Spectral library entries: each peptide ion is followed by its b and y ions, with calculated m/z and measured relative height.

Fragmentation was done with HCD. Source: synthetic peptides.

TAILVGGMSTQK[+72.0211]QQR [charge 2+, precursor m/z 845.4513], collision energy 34
173.092	20	b2
175.119	92	y1
286.176	41	b3
399.260	12	b4
431.236	4	y3
631.352	7	y4
759.409	6	y13^2+
759.411	6	y5
860.458	8	y6
947.490	24	y7
1078.531	9	y8
1135.552	20	y9
1192.574	100	y10
1291.642	41	y11
1404.726	11	y12

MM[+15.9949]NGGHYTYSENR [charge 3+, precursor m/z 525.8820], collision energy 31
175.119	18	y1
253.122	3	y4^2+
279.083	19	b2
289.162	42	y2
322.618	15	b6^2+
334.654	5	y5^2+
385.177	1	y6^2+
393.126	2	b3
404.149	12	b7^2+
418.204	15	y3
454.673	5	b8^2+
466.709	1	y7^2+
505.237	76	y4
507.169	3	b5
535.239	22	y8^2+
563.749	8	y9^2+
579.721	1	b10^2+
592.260	20	y10^2+
644.228	17	b6
644.242	17	b11^2+
649.281	62	y11^2+
668.300	77	y5
722.799	60	y12^2+
769.348	100	y6
807.291	2	b7
908.339	2	b8
932.411	58	y7
1069.470	4	y8
1071.402	1	b9
1126.491	5	y9
1158.434	1	b10
1183.513	3	y10
1297.556	1	y11

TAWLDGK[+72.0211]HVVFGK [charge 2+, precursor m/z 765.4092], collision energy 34
147.113	22	y1
173.092	31	b2
204.134	56	y2
351.203	69	y3
359.171	55	b3
450.271	36	y4
472.272	7	y8^2+
491.243	2	b8^2+
529.785	9	y9^2+
540.777	1	b9^2+
549.340	18	y5
586.327	17	y10^2+
587.282	3	b5
679.367	27	y11^2+
686.398	32	y6
714.885	8	y12^2+
844.420	5	b7
886.515	7	y7
943.536	49	y8
981.479	21	b8
1058.563	100	y9
1080.547	22	b9
1171.647	72	y10
1179.616	19	b10
1326.684	5	b11
1357.726	17	y11

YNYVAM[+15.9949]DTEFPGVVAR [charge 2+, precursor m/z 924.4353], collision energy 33
175.119	18	y1
246.156	11	y2
278.114	100	b2
345.224	12	y3
441.177	46	b3
501.314	5	y5
540.245	5	b4
598.367	55	y6
611.282	3	b5
745.436	30	y7
874.478	17	y8
975.526	36	y9
1090.553	39	y10
1237.588	17	y11
1308.625	37	y12
1407.694	8	y13
1570.757	3	y14

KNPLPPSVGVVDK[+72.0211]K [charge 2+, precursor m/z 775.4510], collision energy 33
147.113	22	y1
243.145	9	b2
340.198	3	b3
347.229	30	y2
453.282	17	b4
462.256	3	y3
549.314	29	y10^2+
561.324	4	y4
717.414	12	y6
903.515	9	y8
1000.567	13	y9
1097.620	100	y10
1307.757	17	y12